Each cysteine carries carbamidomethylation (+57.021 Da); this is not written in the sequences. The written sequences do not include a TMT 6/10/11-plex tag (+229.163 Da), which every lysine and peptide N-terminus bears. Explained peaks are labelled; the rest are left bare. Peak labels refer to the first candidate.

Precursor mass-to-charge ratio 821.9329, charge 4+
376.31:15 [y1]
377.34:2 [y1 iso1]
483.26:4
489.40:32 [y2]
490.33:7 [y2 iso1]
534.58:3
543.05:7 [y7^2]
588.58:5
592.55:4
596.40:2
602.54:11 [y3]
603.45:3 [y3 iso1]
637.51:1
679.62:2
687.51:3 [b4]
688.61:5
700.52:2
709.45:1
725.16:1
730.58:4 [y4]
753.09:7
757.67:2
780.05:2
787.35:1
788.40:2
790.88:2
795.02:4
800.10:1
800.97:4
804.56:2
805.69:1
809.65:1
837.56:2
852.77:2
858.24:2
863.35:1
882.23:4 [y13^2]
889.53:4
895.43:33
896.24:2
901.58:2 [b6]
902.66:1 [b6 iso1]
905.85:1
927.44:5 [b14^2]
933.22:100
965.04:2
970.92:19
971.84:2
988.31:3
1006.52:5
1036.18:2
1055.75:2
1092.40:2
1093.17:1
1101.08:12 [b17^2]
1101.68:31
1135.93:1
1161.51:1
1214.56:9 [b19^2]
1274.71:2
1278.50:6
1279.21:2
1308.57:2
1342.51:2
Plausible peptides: {"ENTITINCVTFPHPDTMPEQQLLK": 0.99}
Molecular formula: C139[13C]8H236N34[15N]2O44S2
Monoisotopic mass: 3283.6987 Da
Matched intensity: 28%
Bonds covered: 10 of 23
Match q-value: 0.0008
Source protein: Growth arrest-specific protein 7 (GAS7, O60861)
Species: Homo sapiens

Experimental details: The analysed material came from Homo sapiens. Experimental condition: run type: fraction series; strain: Jurkat; material: cells; health: T-cell acute lymphoblastic leukemia cell line; time: 4 hours; tmt channels: vehicle (DMSO) x3, ALV1 1 µM, ALV2 1 µM; fraction: 24. Cleavage enzyme: trypsin. Run on Orbitrap Fusion Lumos, fragmented with CID. Fragment m/z values are accurate only to about 0.5.